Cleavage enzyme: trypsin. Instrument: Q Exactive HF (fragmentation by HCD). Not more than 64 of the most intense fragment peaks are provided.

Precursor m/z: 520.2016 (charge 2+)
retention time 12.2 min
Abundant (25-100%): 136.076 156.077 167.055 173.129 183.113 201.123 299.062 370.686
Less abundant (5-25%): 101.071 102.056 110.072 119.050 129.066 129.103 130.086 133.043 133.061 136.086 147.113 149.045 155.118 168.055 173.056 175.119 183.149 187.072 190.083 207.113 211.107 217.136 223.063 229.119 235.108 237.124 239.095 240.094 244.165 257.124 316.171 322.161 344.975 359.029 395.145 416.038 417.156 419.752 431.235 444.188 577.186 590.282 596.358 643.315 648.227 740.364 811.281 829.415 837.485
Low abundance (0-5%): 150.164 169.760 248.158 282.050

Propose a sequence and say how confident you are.
EVYAC[Carbamidomethyl]C[Carbamidomethyl]TH 99%

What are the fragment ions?
a1+ 102.06, Imm-H 110.07, Imm-C(cam) 133.04, Imm-Y 136.08, y1+ 156.08, a2+ 201.12, b2-H2O+ 211.11, b2+ 229.12, y2+ 257.12, y3+ 417.16, y4+ 577.19, y5+ 648.23, y6+ 811.28

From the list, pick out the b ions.
b2.

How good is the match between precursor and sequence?
A theoretical m/z of 520.2022 puts the error at -1.2 ppm.